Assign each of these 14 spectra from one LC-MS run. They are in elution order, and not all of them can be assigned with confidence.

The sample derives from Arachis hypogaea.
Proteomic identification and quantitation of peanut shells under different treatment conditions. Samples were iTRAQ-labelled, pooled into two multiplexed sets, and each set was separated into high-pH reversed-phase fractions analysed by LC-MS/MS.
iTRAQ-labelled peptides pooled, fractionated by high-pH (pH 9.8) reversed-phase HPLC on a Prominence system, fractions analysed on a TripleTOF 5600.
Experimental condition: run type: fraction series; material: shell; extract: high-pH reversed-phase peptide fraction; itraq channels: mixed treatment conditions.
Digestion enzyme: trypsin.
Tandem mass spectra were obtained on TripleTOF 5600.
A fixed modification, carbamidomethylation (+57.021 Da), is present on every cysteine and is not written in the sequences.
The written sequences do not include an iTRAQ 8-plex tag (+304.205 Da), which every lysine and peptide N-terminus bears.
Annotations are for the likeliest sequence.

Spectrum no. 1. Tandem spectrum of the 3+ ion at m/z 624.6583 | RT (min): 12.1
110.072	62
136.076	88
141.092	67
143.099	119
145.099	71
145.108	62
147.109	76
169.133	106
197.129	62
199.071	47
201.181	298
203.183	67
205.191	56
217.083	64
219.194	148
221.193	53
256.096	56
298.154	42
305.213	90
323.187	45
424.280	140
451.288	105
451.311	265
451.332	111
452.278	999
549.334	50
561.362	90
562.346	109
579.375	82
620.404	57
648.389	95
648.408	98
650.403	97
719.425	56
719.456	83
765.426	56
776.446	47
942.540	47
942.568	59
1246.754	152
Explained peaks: 424.280 a1, 451.311 y1, 452.278 b1, 549.334 b2, 561.362 y2-H2O, 562.346 y2-NH3, 579.375 y2, 620.404 a3, 648.408 b3, 650.403 y3, 719.425 b4, 765.426 y4, 776.446 b5
Suggested sequence: FPVAGSEDDAQK
Probability correct: 0.99
Runners-up: none

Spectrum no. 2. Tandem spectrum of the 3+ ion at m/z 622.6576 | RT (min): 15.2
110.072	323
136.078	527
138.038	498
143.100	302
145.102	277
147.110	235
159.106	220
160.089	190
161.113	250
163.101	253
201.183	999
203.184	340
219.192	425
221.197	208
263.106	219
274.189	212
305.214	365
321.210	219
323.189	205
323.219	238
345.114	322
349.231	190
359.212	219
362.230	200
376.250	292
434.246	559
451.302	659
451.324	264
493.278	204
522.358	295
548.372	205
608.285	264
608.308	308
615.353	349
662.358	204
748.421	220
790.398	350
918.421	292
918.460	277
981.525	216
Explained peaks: 305.214 whole tag, 608.285 y11-NH3++, 615.353 y5, 748.421 b4, 918.460 y8
Suggested sequence: EISNTVSSETLPER
Probability correct: 0.60
Runners-up: ERENGRSAIEGSTR - 0.10; none of these - 0.30

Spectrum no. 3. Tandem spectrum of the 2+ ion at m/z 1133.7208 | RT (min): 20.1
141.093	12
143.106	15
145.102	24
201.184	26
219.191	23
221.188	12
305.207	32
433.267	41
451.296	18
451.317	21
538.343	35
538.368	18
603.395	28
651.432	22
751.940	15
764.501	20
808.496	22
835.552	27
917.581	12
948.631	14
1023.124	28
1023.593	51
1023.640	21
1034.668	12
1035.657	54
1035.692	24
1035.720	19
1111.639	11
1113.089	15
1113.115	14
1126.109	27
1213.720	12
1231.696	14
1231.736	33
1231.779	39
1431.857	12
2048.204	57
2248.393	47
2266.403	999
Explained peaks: 433.267 b1, 451.317 y1, 538.343 y2, 651.432 y3, 751.940 b9++, 764.501 y4, 808.496 b10++, 835.552 y5, 917.581 y12++, 948.631 y6, 1035.692 b4, 1213.720 y9-H2O, 1231.736 y9, 1431.857 b8, 2266.403 prec
Suggested sequence: QGLKPGELAIISK
Probability correct: 0.90
Runners-up: none

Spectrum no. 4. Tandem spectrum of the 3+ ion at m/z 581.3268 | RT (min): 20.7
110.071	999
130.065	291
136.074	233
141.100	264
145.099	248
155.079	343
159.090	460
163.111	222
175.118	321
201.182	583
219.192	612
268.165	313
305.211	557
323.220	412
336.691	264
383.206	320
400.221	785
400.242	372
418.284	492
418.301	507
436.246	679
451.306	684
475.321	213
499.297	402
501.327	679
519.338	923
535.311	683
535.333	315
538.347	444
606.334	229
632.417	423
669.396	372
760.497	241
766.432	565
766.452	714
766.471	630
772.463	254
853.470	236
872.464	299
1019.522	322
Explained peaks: 175.118 y1, 268.165 PGI internal, 305.211 whole tag, 383.206 y4-NH3, 418.301 b1, 499.297 y5, 501.327 b2-H2O, 519.338 b2, 632.417 b3, 669.396 y7, 760.497 b4, 766.452 y8
Suggested sequence: LTLQESPGIVPAGR
Probability correct: 0.99
Runners-up: none

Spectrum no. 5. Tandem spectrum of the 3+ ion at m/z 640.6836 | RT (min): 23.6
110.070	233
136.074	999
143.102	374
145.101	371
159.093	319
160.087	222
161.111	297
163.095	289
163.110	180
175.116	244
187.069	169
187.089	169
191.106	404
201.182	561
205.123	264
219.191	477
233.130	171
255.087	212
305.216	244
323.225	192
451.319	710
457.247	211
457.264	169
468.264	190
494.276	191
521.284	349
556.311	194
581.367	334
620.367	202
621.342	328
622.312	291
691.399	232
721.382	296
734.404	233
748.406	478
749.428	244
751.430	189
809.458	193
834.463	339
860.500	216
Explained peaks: 136.074 immonium Y, 451.319 y1, 494.276 y6++, 622.312 b3, 721.382 b4, 834.463 b5
Suggested sequence: GMEVLVAQSYSK
Probability correct: 0.90
Runners-up: none

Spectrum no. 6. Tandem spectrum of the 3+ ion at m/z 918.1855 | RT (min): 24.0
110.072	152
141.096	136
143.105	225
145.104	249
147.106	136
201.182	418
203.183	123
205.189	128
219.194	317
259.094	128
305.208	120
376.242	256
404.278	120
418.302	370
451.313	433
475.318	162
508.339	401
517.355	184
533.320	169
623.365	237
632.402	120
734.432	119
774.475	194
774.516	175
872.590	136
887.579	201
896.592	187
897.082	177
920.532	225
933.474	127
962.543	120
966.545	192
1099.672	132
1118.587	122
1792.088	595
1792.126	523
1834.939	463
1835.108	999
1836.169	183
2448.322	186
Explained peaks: 110.072 immonium H, 305.208 whole tag, 418.302 b1, 451.313 y1, 517.355 b2, 774.516 b5, 887.579 b6, 933.474 y15++, 966.545 y6, 1099.672 b8, 1118.587 y19++
Suggested sequence: LVSGLIPDAGTIHAHGEETVK
Probability correct: 0.90
Runners-up: none

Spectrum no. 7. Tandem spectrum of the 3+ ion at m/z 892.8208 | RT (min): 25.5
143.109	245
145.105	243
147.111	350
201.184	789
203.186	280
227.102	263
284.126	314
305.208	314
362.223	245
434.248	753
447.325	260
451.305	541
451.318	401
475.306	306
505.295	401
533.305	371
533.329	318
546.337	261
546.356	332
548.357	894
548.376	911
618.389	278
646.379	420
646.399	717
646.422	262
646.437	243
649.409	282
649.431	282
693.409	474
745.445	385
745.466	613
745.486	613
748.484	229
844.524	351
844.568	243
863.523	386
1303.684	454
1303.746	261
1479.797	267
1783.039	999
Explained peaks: 434.248 b1, 451.318 y1, 533.329 b2, 548.376 y2, 646.399 b3, 649.409 y3, 745.486 b4, 748.484 y4, 863.523 y5, 1303.684 b9
Suggested sequence: EVLVVESENPEGAGVDVTPK
Probability correct: 0.99
Runners-up: none

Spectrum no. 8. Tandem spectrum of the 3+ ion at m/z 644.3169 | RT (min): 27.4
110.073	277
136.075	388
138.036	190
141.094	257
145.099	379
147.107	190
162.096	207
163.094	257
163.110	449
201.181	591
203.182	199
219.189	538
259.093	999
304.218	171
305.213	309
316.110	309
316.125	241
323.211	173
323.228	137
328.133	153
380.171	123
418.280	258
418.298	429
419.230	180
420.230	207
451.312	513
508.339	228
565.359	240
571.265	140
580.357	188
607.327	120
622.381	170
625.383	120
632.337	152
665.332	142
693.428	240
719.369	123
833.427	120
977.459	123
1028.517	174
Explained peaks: 305.213 whole tag, 418.298 b1, 565.359 b2, 632.337 y5, 693.428 b3, 719.369 y6, 833.427 y7, 977.459 y9
Suggested sequence: IFQFNGSNSSIQER
Probability correct: 0.90
Runners-up: none

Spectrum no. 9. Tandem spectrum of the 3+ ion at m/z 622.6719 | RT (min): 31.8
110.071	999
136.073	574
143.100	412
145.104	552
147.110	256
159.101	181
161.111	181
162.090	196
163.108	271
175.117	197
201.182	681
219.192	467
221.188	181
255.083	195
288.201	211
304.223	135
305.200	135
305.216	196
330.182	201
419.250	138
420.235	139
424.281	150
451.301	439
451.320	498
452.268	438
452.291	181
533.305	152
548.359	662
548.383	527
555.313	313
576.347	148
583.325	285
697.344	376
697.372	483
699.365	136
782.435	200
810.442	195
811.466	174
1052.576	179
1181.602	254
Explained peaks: 110.071 immonium H, 305.216 whole tag, 424.281 a1, 451.320 y1, 576.347 y7-H2O++, 583.325 b2, 697.372 b3, 699.365 b9-H2O++, 810.442 b4, 1052.576 b6, 1181.602 b7
Suggested sequence: FMNLLEEHPK
Probability correct: 0.99
Runners-up: none

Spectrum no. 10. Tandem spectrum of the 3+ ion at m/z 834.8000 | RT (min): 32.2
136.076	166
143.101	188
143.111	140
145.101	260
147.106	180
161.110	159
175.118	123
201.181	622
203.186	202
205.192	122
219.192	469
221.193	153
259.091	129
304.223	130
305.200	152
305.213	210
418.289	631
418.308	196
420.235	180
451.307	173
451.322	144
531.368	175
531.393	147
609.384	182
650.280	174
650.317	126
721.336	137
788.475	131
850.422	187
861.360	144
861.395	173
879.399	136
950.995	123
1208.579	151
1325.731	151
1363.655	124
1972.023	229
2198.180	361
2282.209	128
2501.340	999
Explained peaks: 305.200 y3++, 305.213 whole tag, 418.289 b1, 451.322 y1, 609.384 y3, 788.475 b5, 950.995 y15++, 1972.023 y16
Suggested sequence: LLAGESGITTIDRFDASK
Probability correct: 0.90
Runners-up: none

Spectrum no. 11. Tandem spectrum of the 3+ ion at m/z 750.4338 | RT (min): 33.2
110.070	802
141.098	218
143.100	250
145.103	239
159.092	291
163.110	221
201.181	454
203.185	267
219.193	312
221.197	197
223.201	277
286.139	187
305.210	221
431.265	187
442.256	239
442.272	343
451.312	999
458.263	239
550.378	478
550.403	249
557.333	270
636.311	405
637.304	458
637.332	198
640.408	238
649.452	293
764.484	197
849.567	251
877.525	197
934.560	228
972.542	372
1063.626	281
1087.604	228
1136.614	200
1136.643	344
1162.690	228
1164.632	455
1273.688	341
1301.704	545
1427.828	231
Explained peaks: 110.070 immonium H, 159.092 immonium W, 305.210 whole tag, 451.312 y1, 550.378 y2, 1136.643 a7, 1164.632 b7, 1273.688 a8, 1301.704 b8
Suggested sequence: RFEALGWHVIWVK
Probability correct: 0.90
Runners-up: none

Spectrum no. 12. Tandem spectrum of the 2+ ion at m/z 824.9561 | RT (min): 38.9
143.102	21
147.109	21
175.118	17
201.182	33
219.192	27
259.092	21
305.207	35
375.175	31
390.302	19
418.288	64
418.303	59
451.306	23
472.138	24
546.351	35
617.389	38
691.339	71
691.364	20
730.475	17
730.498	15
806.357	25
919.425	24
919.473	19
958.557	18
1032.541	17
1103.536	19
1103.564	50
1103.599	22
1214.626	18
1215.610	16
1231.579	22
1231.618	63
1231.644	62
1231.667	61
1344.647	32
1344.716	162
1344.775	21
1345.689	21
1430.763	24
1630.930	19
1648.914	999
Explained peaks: 175.118 y1, 390.302 a1, 418.303 b1, 546.351 b2, 617.389 b3, 691.339 y6, 730.475 b4, 806.357 y7, 1032.541 y9, 1103.564 y10, 1231.618 y11, 1648.914 prec
Suggested sequence: IQAIIDESVNSR
Probability correct: 0.99
Runners-up: none

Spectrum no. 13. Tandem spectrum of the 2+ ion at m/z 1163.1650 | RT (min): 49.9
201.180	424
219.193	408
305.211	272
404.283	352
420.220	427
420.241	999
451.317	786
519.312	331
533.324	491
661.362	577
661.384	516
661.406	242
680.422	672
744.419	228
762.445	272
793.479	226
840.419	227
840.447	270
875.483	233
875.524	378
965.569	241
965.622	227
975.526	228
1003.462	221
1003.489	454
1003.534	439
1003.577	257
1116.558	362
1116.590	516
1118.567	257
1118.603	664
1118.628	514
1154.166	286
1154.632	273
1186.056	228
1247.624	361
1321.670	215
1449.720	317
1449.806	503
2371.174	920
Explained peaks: 305.211 whole tag, 420.241 b1, 451.317 y1, 533.324 b2, 661.384 b3, 680.422 y3, 744.419 b4-H2O, 875.524 b5, 1003.577 b6, 1118.603 b7, 1154.166 prec-H2O++
Suggested sequence: DIQTLQDELTAITQK
Probability correct: 0.99
Runners-up: none
Probably co-isolated: VDSYAYLPPNFEHSIESDSPATIVVFER/3 at m/z 1162.93, with 519.312 b2, 840.447 b5, 1116.590 b7, 1118.628 y10, 1449.720 y13, 2371.174 y21

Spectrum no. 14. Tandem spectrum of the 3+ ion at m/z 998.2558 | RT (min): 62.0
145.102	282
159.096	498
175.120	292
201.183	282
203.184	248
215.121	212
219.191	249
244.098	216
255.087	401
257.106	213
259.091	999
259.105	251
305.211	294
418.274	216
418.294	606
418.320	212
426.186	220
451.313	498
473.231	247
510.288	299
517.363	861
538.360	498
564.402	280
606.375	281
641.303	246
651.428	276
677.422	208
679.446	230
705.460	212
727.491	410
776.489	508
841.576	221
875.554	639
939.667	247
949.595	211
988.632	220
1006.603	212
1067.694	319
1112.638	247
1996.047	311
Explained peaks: 305.211 whole tag, 418.294 b1, 451.313 y1, 517.363 b2, 538.360 y2, 606.375 y8++, 651.428 y3, 727.491 b4, 875.554 y5-NH3, 939.667 b6, 949.595 y6, 1067.694 b8, 1112.638 y7
Suggested sequence: IVPILVGALSAENEAVYGQLLSK
Probability correct: 0.90
Runners-up: none